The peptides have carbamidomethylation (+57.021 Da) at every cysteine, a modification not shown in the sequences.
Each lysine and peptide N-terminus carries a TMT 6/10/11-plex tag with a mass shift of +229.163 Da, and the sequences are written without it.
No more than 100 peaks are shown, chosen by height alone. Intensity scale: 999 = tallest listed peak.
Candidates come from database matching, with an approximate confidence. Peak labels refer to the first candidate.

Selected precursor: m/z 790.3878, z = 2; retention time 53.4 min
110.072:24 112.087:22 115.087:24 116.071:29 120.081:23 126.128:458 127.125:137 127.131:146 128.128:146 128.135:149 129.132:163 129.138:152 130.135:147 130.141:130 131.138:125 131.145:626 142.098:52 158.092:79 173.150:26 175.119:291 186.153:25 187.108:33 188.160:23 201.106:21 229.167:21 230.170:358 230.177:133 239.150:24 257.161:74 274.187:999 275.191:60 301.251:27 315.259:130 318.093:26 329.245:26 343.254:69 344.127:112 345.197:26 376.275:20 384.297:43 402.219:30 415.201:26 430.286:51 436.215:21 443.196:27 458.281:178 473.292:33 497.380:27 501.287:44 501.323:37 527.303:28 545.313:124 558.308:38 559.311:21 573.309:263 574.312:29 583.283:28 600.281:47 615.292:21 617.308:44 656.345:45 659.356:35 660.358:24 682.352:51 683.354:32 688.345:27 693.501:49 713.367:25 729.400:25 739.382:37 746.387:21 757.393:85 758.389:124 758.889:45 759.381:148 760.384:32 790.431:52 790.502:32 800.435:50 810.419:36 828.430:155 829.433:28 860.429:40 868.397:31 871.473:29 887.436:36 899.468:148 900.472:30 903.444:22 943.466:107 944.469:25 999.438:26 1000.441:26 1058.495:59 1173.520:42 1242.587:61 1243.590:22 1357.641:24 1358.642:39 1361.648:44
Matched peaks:
Imm-R-NH3	112.087
tag reporter	126.128
tag reporter	127.125
tag reporter	127.131
tag reporter	128.128
tag reporter	128.135
tag reporter	129.132
tag reporter	129.138
tag reporter	130.135
tag reporter	130.141
tag reporter	131.138
tag reporter	131.145
y1-NH3	158.092
y1	175.119
intact tag	230.170
y2-NH3	257.161
y2	274.187
y2 M+1	275.191
a1	315.259
b1	343.254
PMD internal	344.127
a2	430.286
PMDV internal	443.196
b2	458.281
a3	545.313
b3	573.309
b3 M+1	574.312
y5-NH3	600.281
y5	617.308
b4-CH4SO	656.345
y6	688.345
b5-CH4SO	757.393
parent-CH4SO(2+)	758.389
parent-CH4SO(2+) M+1	758.889
y7	759.381
y7 M+1	760.384
b6-CH4SO	828.430
b6-CH4SO M+1	829.433
y8	860.429
b7-CH4SO	899.468
b7-CH4SO M+1	900.472
y9-CH4SO	943.466
y9-CH4SO M+1	944.469
y10-CH4SO	1058.495
y11-CH4SO	1173.520
b10-CH4SO	1242.587
b10-CH4SO M+1	1243.590
Peptide candidates:
1. IDDM(ox)TAAPMDVR - almost certain, 99%
Elemental formula: C62[13C]4H111N16[15N]O23S2
Calculated monoisotopic mass: 1578.7585 Da
Precursor mass error: +1.6 ppm
From protein: Replication protein A 32 kDa subunit (RPA2, P15927)
Position in protein: 94-105
Protein's organism: Homo sapiens
Neutral mass: 1578.761 Da

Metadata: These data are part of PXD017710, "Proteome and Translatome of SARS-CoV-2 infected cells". The sample material stems from Homo sapiens. Conditions of this sample: run type: fraction series; material: cells; fraction: 2. Proteins were digested with trypsin. The fragmentation method was HCD, and the measurements were made on Q Exactive HF.